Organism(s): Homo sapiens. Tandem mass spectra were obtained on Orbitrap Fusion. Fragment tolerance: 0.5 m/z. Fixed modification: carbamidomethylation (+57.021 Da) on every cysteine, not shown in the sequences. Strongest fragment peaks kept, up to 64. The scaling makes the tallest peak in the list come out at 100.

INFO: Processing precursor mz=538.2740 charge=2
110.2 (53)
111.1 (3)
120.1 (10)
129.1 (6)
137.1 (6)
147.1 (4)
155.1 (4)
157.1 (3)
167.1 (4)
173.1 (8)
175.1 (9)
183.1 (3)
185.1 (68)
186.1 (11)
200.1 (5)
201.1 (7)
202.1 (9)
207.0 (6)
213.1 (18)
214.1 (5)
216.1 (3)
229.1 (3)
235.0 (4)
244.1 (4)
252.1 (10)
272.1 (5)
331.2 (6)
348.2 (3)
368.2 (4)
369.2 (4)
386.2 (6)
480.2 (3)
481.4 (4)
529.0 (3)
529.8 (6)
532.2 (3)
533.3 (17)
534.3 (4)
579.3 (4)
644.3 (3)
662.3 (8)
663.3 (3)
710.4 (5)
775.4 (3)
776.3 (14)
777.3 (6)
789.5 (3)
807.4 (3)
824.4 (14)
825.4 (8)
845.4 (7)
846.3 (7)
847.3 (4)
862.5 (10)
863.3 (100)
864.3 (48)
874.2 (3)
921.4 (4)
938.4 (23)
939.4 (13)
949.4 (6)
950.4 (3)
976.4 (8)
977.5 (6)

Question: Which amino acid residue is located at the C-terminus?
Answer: It is arginine (R).

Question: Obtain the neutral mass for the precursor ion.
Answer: 1074.533 Da, calculated as (m/z − 1.00728) × 2.

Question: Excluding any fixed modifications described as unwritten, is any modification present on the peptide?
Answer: Yes, namely a heavy SILAC label on R9.

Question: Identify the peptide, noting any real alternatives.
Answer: VISNEFNSR[Label:13C(6)15N(4)] (secure, 99%)

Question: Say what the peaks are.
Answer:
120.1,F immonium
167.1,y1-H2O
185.1,y1 or a2
213.1,b2
368.2,y3-H2O
369.2,y3-NH3
386.2,y3
533.3,y4
534.3,y4 13C
644.3,y5-H2O
662.3,y5
663.3,y5 13C
776.3,y6
777.3,y6 13C
845.4,y7-H2O
846.3,y7-NH3
847.3,y7-NH3 13C
863.3,y7
864.3,y7 13C
976.4,y8
977.5,y8 13C

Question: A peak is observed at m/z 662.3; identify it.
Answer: mz=662.3; ion=y5; description=the last 5 residues (EFNSR), charge 1+